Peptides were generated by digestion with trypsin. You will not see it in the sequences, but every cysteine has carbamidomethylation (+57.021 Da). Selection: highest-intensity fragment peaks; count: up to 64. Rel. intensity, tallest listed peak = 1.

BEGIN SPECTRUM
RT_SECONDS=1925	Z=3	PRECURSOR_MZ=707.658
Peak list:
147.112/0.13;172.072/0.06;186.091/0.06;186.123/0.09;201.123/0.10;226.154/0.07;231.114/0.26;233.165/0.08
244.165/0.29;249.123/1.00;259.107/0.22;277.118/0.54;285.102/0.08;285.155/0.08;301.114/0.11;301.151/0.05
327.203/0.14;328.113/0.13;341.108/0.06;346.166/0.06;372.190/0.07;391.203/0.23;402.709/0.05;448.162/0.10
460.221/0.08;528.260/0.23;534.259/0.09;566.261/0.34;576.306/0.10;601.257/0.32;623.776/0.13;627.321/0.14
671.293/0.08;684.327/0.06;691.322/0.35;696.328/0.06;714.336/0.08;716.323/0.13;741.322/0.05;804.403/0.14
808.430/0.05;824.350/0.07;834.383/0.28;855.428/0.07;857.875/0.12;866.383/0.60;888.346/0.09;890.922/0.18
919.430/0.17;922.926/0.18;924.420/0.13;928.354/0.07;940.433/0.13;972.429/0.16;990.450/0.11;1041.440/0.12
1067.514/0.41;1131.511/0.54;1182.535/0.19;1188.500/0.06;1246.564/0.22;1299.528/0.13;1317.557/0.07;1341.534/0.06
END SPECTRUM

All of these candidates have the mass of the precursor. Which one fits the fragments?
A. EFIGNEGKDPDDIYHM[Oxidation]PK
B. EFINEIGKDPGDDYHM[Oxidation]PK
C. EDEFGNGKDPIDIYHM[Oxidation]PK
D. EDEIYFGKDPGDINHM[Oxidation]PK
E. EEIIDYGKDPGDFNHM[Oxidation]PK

A. b and y ions matched in the spectrum: 19 for A, 9 for B, 11 for C, 4 for D and 4 for E.

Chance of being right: 99%
Peak annotations:
mz,ion
147.112,y1 +K
244.165,y2 +P
391.203,y3 +M[Oxidation]
528.260,y4 +H
691.322,y5 +Y
346.166,y5++
804.403,y6 +I
402.709,y6++
919.430,y7 +D
460.221,y7++
1131.511,y9 +PD
566.261,y9++
623.776,y10++ +D
716.323,y12++ +GK
866.383,y15++ +GNE
922.926,y16++ +I
277.118,b2 +EF
990.450,b9
1317.557,b12 +PDD
226.154,y2-H2O
327.203,y3-CH4SO
627.321,y5-CH4SO
1067.514,y9-CH4SO
534.259,y9-CH4SO++
1182.535,y10-CH4SO
834.383,y15-CH4SO++
857.875,y15-NH3++
890.922,y16-CH4SO++
259.107,b2-H2O
372.190,b3-H2O
972.429,b9-H2O
249.123,a2
172.072,internal-GN
186.123,internal-GK
285.102,internal-HM[Oxidation]
285.155,internal-IGN
301.114,internal-GNE
301.151,internal-GKD
328.113,internal-DPD
448.162,internal-YHM[Oxidation]
741.322,internal-PDDIYH